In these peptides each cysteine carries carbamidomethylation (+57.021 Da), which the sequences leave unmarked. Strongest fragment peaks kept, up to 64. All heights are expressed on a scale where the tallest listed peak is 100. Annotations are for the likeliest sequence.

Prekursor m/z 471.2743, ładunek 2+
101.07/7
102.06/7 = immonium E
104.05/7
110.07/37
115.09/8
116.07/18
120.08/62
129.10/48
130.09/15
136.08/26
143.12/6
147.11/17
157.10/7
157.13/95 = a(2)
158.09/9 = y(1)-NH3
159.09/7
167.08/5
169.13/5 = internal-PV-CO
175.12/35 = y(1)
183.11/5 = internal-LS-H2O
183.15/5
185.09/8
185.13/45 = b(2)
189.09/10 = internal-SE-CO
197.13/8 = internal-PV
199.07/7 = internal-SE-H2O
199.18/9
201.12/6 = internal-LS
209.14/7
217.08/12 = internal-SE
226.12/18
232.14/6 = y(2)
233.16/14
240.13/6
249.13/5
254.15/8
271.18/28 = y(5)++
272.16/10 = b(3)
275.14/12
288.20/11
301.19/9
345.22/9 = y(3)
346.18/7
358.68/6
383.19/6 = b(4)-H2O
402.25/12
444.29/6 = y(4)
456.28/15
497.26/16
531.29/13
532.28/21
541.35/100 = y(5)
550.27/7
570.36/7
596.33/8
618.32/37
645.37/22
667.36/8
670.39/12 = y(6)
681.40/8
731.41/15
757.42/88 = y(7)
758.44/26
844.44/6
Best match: ALSEPVLGR
Estimated confidence: 0.99
Could also be: n/a
Mods: none; Molecular formula: C41H72N12O13; Calculated mass: 940.5342 Da; Mass error: -0.1 ppm; Cleavages seen: 7 of 8; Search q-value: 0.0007; Species: Mus musculus

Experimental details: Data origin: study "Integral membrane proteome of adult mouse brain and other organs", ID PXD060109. The sample was taken from Mus musculus. Digest: trypsin.